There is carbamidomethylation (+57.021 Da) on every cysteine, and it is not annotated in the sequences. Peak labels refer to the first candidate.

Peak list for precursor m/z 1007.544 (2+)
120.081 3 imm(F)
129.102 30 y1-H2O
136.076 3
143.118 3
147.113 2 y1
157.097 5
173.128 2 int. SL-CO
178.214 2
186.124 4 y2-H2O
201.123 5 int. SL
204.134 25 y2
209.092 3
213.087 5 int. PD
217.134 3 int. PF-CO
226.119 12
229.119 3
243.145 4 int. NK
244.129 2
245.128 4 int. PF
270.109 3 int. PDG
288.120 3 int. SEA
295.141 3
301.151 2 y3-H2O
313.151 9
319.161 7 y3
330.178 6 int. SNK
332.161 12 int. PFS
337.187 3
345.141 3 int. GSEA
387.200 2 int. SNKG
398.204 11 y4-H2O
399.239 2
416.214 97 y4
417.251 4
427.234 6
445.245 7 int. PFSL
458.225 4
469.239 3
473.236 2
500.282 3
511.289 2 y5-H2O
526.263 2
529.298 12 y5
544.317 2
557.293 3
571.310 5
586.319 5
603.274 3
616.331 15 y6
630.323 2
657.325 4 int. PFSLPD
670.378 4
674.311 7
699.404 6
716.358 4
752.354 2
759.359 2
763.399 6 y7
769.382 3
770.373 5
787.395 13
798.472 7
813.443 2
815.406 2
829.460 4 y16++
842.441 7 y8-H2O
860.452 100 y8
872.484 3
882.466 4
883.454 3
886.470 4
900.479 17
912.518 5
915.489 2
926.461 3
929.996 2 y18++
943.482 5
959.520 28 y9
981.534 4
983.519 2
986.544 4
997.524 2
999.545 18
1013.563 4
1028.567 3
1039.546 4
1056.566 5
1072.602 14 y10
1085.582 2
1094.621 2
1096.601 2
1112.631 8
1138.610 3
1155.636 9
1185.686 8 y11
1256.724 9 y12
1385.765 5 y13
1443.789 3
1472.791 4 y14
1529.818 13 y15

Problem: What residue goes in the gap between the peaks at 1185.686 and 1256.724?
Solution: The residue matching the gap of 71.038 is alanine (A), residue mass 71.037.

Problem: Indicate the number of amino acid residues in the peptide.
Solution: Length: 19 residues.

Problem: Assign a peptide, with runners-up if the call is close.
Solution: (+42.01)-ISNKGSEALIVPFSLPDGK 0.99

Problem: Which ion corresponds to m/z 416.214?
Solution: That's y4 at m/z 416.214, in other words the last 4 residues (PDGK), charge 1+.

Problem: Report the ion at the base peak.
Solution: m/z 860.452 is assigned as y8, that is, the last 8 residues (PFSLPDGK), charge 1+.

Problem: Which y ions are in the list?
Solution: y1, y2, y3, y4, y5, y6, y7, y8, y9, y10, y11, y12, y13, y14, y15, y16 and y18.